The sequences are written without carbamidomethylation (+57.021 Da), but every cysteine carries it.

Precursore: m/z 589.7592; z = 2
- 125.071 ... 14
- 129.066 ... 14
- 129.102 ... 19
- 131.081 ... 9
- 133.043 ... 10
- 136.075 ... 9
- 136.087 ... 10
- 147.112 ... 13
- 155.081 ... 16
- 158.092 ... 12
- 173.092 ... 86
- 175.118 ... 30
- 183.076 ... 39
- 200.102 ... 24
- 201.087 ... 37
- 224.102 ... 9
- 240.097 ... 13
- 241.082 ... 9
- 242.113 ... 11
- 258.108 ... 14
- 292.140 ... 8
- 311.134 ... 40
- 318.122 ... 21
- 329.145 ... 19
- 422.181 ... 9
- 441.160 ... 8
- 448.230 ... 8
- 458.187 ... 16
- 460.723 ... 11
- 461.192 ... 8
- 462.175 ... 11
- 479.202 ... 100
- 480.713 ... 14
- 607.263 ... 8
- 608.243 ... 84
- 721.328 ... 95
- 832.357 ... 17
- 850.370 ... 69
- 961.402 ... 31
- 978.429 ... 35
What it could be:
  (+26.02)-SSQELEGSCR	0.90
Calculated mass: 1177.5034 Da; Protein's organism: Homo sapiens
Assignments:
175.118  y1
422.181  y3
479.202  y4
608.243  y5
721.328  y6
850.370  y7
978.429  y8
201.087  b2
329.145  b3
458.187  b4
158.092  y1-17
318.122  y2-17
461.192  y4-18
462.175  y4-17
832.357  y7-18
961.402  y8-17
480.713  y8-18^2+
183.076  b2-18
311.134  b3-18
441.160  b4-17
173.092  a2
240.097  int(QE-18)
258.108  int(QE)
133.043  imm C(cam)

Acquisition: Organism: Homo sapiens. Sample conditions: strain: OCI-AML5; material: cells. Proteolysis was carried out with trypsin. Instrument used: Q Exactive HF. Fragmentation used: HCD.